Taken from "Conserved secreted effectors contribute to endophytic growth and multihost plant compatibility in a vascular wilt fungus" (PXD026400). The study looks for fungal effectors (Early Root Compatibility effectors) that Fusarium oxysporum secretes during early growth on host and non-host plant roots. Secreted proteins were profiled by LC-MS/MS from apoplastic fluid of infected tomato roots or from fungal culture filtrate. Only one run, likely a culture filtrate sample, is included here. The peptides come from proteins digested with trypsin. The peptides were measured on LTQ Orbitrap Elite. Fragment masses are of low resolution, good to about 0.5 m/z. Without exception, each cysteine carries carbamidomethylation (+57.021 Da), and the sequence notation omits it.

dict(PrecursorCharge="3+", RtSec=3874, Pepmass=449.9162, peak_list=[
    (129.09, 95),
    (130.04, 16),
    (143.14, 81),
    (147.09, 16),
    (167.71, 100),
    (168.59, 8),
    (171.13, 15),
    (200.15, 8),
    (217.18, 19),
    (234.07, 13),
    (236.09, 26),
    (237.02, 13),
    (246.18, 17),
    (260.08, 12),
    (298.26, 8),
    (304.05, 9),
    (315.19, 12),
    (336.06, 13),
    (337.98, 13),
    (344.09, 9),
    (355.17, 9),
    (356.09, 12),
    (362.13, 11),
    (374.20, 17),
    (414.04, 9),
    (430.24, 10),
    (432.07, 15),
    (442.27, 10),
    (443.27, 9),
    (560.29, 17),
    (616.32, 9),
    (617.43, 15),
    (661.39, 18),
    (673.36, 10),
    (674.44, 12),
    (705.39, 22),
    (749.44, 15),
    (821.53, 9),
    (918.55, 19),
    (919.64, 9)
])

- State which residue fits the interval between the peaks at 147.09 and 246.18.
  The two peaks differ by 99.09; this matches valine (V), residue mass 99.07.

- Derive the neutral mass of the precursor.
  1346.727 Da, found by subtracting 1.00728 from the m/z and multiplying the difference by 3.

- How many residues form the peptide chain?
  It has 12 residues.

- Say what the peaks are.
  147.09 y1 +K, 246.18 y2 +V, 821.53 y7, 171.13 b2 +GL, 129.09 y1-H2O, 143.14 a2, 337.98 y6++ or b6++, 430.24 b4 or y4, 674.44 y6 or b6, 918.55 y8 or b8

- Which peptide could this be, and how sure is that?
  GLMKPFEDALVK [99%]

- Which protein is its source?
  FAD-binding PCMH-type domain-containing protein (FOXG_03535, A0A0J9ULH8), residues 432 to 443.

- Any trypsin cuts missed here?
  Missed cleavages: none.